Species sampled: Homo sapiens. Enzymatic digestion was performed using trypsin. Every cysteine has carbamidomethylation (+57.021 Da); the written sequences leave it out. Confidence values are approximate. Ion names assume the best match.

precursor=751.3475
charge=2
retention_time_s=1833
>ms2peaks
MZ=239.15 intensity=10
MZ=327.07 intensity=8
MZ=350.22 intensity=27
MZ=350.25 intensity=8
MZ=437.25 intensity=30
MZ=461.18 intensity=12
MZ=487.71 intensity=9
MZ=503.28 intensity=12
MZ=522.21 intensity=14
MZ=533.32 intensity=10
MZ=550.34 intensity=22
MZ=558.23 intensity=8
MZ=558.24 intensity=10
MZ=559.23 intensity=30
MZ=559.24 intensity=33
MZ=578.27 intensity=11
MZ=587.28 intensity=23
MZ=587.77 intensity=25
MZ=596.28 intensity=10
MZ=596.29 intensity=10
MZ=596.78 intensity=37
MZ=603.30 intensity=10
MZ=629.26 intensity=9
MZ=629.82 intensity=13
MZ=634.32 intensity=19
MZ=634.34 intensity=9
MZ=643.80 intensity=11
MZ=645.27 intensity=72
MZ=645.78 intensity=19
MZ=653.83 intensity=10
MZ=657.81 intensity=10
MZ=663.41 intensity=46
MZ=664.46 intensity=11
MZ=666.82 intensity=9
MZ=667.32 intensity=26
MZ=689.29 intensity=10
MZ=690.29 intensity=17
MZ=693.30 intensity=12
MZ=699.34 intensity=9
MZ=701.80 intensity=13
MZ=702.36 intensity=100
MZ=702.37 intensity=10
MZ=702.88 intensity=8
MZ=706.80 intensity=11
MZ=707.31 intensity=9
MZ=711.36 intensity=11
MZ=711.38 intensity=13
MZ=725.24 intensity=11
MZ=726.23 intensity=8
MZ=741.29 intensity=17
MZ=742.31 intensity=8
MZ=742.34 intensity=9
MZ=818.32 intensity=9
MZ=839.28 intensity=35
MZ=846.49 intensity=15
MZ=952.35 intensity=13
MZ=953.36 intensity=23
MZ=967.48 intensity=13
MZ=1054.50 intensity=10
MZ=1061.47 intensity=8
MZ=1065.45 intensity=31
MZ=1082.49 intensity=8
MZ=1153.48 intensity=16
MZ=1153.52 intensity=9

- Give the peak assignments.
  y3 at 461.18 | y4 at 558.24 | y5 at 725.24 | y6 at 839.28 | y7 at 952.35 | y8 at 1065.45 | y10^2 at 645.27 | y11^2 at 701.80 | b3 at 350.22 | b4 at 437.25 | b5 at 550.34 | b6 at 663.41 | y6-H3PO4 at 741.29 | y8-H3PO4 at 967.48 | y9-H3PO4 at 1054.50 | y10-H3PO4^2 at 596.28 | y11-NH3^2 at 693.30 | b8-H3PO4 at 846.49 | precursor-H3PO4^2 at 702.36 | precursor-H2O^2 at 742.34

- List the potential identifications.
  1. VIHSILNS(ph)PY(ph)AK, near certain

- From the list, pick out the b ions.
  b3, b4, b5 and b6.

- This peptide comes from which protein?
  Tubulin gamma-2 chain (TUBG2, Q9NRH3), residues 73 to 84 (shared; other genes: 1).